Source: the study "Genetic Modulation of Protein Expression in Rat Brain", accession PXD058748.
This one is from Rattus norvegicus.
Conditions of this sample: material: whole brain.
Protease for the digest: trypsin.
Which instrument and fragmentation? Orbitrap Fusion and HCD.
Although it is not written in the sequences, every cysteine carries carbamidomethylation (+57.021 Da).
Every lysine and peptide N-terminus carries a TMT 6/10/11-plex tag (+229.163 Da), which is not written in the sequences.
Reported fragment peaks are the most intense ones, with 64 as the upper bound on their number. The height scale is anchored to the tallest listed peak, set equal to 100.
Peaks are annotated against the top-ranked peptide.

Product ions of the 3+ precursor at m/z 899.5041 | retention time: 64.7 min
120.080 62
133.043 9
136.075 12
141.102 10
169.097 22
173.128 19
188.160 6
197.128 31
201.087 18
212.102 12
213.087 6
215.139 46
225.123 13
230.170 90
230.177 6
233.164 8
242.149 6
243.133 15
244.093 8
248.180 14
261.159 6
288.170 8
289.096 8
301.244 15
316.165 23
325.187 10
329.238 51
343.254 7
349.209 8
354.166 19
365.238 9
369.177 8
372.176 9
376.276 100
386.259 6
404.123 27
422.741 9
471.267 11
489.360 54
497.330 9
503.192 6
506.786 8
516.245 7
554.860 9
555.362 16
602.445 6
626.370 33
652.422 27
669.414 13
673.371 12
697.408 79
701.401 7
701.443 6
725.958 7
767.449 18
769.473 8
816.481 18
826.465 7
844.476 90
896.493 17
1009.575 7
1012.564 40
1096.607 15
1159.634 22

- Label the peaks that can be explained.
  376.276: y1+, 489.360: y2+, 652.422: y3+, 767.449: y4+, 896.493: y5+, 1009.575: y6+, 1096.607: y7+, 329.238: b1+, 497.330: b3+, 626.370: b4+, 697.408: b5+, 844.476: b6+, 1012.564: b8+, 1159.634: b9+, 826.465: b6-H2O+, 301.244: a1+, 669.414: a5+, 816.481: a6+, 141.102: int PA-CO, 169.097: int PA, 201.087: int AE, 215.139: int LE-CO, 225.123: int LE-H2O, 233.164: int FL-CO, 242.149: int LQ, 243.133: int LE, 261.159: int FL, 316.165: int AFP, 369.177: int PAEA, 516.245: int PAEAF, 120.080: Imm-F, 136.075: Imm-Y, 230.170: tag ion

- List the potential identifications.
  VPAEAFPAFLQTVSLEDYLK
Confidence: 99%
Alternatives: none found

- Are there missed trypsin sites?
  It has none.

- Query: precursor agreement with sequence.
  Theoretical m/z = 899.5032, thus error = +1.0 ppm.

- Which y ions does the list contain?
  y1, y2, y3, y4, y5, y6 and y7.

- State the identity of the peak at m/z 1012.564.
  The peak at m/z 1012.564 is assigned to b8+, which represents the first 8 residues (VPAEAFPA), charge 1+.